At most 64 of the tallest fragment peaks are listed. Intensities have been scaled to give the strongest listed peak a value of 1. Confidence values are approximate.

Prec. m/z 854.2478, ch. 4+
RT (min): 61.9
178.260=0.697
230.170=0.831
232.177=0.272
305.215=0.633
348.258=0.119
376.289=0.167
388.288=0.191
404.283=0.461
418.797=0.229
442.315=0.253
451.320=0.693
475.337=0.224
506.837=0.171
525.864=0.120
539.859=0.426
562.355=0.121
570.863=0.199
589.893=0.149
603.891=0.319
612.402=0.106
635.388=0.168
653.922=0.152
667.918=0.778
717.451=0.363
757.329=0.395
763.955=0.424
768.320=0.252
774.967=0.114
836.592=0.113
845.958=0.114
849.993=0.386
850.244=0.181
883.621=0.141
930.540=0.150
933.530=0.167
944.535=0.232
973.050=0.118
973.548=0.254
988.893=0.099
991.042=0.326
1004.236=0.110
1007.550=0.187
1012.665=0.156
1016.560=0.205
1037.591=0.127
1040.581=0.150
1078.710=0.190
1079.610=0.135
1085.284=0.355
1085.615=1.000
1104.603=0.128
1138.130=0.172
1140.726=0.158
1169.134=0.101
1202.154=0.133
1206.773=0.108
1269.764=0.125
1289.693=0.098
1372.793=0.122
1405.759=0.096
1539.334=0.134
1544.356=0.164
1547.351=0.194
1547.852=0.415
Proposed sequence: (tmtpro)-VK(tmtpro)LEQQVDD(-h2o)LEGSLEQEK(tmtpro)K(tmtpro) (confidence 0.50) or (tmtpro)-VK(tmtpro)LEQQVDDLE(-h2o)GSLEQEK(tmtpro)K(tmtpro) (confidence 0.40)
The doubt is over which residue is modified.
Annotated peaks, taking the likeliest candidate: 667.918 [b6 2+] | 451.320 [y1] | 305.215 [intact tag] | 404.283 [b1] | 539.859 [b4 2+] | 763.955 [y8 2+] | 849.993 [p-NH3 4+] | 717.451 [b7 2+] | 991.042 [y12 2+] | 603.891 [b5 2+] | 973.548 [b12 2+ M+1] | 442.315 [y2 2+] | 944.535 [b11 2+] | 418.797 [b2 2+] | 475.337 [b3 2+] | 1016.560 [b13 2+] | 570.863 [y4 2+] | 1078.710 [b4] | 1007.550 [b13-H2O 2+] | 850.244 [p-NH3 4+ M+1] | 506.837 [y3 2+] | 635.388 [y5 2+] | 933.530 [y11 2+] | 376.289 [a1] | 1140.726 [y4] | 1012.665 [y3] | 1040.581 [y13 2+] | 883.621 [y2] | 1104.603 [y14 2+] | 1269.764 [y5] | 562.355 [y4-NH3 2+] | 973.050 [b12 2+] | 774.967 [b8 2+] | 836.592 [b2] | 1004.236 [y18 3+] | 1206.773 [b5] | 1289.693 [y17 2+]

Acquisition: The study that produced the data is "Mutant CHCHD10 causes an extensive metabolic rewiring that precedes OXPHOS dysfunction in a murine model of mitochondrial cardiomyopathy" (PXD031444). Species of origin: Mus musculus. Proteolysis was carried out with trypsin. Mass spectrometer Orbitrap Fusion Lumos, fragmentation HCD.